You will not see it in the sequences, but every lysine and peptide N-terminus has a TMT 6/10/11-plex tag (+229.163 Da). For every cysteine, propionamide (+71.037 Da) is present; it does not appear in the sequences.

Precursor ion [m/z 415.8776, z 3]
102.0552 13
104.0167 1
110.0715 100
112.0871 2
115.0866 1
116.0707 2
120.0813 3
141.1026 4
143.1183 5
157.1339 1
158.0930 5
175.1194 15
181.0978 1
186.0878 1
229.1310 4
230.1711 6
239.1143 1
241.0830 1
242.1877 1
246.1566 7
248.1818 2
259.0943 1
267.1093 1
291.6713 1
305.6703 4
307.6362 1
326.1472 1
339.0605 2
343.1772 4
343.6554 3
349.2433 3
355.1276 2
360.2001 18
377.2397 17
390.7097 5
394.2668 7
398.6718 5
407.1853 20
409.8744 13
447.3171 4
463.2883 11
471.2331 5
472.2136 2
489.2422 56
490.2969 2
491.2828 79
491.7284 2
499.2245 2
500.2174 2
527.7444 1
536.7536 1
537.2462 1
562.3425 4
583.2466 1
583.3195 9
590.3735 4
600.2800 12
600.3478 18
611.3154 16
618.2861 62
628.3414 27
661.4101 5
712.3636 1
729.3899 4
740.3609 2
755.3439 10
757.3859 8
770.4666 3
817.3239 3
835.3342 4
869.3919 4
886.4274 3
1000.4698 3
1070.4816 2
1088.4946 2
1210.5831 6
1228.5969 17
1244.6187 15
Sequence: FNHEENAR, 0.99
Modifications: only the fixed ones
Chemical formula: C50[13C]4H81N16[15N]O17
Calculated monoisotopic mass: 1244.6101 Da
Precursor error: +0.7 ppm
Matched intensity: 78%
Cleavages seen: 7 of 7
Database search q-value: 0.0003
Organism: Mus musculus
Stretches of unproven order: none
Ion assignments:
mz,ion
110.0715,Imm-H
491.2828,b2
618.2861,y5
489.2422,y4
628.3414,b3
600.3478,a3
360.2001,y3
377.2397,b1
611.3154,b3-17
175.1194,y1
102.0552,Imm-E
409.8744,precursor-18(3+)
600.2800,y5-18
463.2883,a2
755.3439,y6
757.3859,b4
246.1566,y2
230.1711,cleaved tag
471.2331,y4-18
158.0930,y1-17
305.6703,b3-18(2+)
343.1772,y3-17
869.3919,y7
229.1310,y2-17
729.3899,a4
886.4274,b5
349.2433,a1
1000.4698,b6
120.0813,Imm-F
112.0871,Imm-R-17
740.3609,b4-17
472.2136,y4-17
491.7284,b6-18(2+)
527.7444,b7-17(2+)
267.1093,int HE
241.0830,int EE-18
186.0878,int NA
239.1143,int HE-28
259.0943,int EE

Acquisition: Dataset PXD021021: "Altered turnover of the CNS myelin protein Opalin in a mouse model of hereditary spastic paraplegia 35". Species of origin: Mus musculus. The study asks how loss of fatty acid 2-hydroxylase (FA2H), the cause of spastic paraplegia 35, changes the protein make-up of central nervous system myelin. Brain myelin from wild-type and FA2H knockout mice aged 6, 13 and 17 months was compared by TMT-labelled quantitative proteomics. Conditions of this sample: material: brain myelin; mixed conditions: wild type and FA2H knockout at 6, 13 and 17 months. Cleaved with trypsin. The mass spectrometer was LTQ Orbitrap Velos. Fragment peaks have been charge-reduced to 1+ wherever their charge could be determined.